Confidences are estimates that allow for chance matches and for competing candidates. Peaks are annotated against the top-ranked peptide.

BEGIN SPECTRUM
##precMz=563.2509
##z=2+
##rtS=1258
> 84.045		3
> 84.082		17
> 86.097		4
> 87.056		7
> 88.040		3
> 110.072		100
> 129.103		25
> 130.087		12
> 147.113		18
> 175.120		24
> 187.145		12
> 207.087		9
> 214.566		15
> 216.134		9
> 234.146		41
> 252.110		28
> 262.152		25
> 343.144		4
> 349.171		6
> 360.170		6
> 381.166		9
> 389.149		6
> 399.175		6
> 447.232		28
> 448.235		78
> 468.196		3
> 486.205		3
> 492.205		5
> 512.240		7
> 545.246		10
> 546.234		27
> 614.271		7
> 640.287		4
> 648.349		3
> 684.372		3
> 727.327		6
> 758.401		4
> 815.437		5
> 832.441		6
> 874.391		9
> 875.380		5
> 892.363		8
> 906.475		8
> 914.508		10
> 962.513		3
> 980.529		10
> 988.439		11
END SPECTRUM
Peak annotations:
  84.045 imm Q-NH3
  84.082 imm K-NH3
  87.056 imm N
  88.040 imm D
  110.072 imm H
  129.103 y1-H2O
  130.087 y1-NH3
  147.113 y1
  216.134 y2-H2O
  234.146 y2
  252.110 b2
  349.171 y3
  381.166 b3-H2O
  399.175 b3
  468.196 b4-H2O
  486.205 b4
  512.240 y4
  614.271 b5
  640.287 y5
  727.327 y6
  874.391 y7
  892.363 b7
  988.439 y8
Peptide: HNFSQYDSK
Confidence: almost certain, 99%
Mods: none; Elemental formula: C49H68N14O17; Theoretical neutral mass: 1124.4887 Da; Explained intensity: 53%; Observed mass: 1124.487 Da

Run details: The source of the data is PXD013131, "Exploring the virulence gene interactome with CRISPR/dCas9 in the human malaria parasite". Sample: Plasmodium falciparum 3D7. Conditions of this sample: strain: 3D7. Protease used: trypsin. MS/MS on Q Exactive HF-X, fragmentation by HCD.